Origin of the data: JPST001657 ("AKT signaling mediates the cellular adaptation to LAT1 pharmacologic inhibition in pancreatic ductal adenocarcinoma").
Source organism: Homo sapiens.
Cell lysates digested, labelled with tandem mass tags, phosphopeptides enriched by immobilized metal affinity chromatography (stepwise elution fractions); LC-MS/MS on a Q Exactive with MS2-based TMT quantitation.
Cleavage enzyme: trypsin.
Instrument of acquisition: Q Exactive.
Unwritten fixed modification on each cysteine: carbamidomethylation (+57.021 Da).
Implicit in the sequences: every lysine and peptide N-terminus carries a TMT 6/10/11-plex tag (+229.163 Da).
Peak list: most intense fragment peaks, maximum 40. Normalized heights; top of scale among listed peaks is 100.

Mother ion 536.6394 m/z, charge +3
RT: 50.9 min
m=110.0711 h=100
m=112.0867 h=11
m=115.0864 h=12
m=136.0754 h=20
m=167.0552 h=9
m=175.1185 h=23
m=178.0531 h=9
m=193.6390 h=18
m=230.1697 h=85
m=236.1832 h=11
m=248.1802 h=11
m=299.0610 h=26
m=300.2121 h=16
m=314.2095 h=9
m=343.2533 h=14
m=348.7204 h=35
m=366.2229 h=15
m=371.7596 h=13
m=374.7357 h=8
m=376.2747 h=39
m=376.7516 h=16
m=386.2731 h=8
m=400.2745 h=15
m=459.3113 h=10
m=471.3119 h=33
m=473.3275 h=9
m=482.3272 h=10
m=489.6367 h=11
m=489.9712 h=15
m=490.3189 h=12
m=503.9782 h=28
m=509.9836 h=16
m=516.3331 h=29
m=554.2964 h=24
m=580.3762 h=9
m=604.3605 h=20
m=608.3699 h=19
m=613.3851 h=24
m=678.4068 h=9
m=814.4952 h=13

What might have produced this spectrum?
RIQS(ph)PLNNK (0.99)

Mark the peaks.
230.17 [intact tag]; 376.27 [y1]; 348.72 [b4-H3PO4²⁺]; 503.98 [precursor-H3PO4³⁺]; 604.36 [y3]; 193.64 [b1²⁺]; 814.50 [y5]; 490.32 [y2]; 112.09 [imm R-NH3]; 482.33 [b2-NH3]; 314.21 [b3²⁺]; 386.27 [b1]

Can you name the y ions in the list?
y1, y2, y3 and y5.

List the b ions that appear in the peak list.
b1 and b3.

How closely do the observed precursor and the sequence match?
That is an error of +0.1 ppm, since the calculated m/z is 536.6393.